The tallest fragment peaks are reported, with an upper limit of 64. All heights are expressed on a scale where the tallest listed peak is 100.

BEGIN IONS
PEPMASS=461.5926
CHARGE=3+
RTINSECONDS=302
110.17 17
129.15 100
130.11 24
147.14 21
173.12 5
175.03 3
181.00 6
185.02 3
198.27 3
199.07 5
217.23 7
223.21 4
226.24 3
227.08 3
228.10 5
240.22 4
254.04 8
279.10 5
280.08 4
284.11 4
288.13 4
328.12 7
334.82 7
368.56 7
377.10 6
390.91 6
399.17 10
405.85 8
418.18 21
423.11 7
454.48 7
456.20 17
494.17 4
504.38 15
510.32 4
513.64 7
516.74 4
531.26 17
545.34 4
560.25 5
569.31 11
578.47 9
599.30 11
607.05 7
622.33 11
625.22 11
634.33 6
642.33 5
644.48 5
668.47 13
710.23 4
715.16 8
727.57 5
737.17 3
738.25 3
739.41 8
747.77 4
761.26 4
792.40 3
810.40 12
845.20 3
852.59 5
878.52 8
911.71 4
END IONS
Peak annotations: 147.14: y(1) +K | 418.18: y(4) +ASL | 531.26: y(5) +I | 668.47: y(6) +H | 334.82: y(6)²⁺ | 739.41: y(7) +A | 810.40: y(8) +A | 405.85: y(8)²⁺ | 456.20: y(9)²⁺ +T | 578.47: y(11)²⁺ +ED | 642.33: y(12)²⁺ +K | 228.10: b(2) +VK | 715.16: b(7) | 129.15: y(1)-H2O | 792.40: y(8)-H2O | 569.31: y(11)-H2O²⁺ | 110.17: imm(H)
Sequence: VKEDTAAHIASLK 99%
Modified residues: none | Formula: C60H103N17O20 | Mass error: -0.4 ppm | Explained intensity: 51% | Order not fixed by the main ion series: E3-D4, A10-L12

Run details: Protease used: trypsin. Instrument of acquisition: Orbitrap Fusion Lumos. Expect fragment mass errors of up to 0.5 m/z.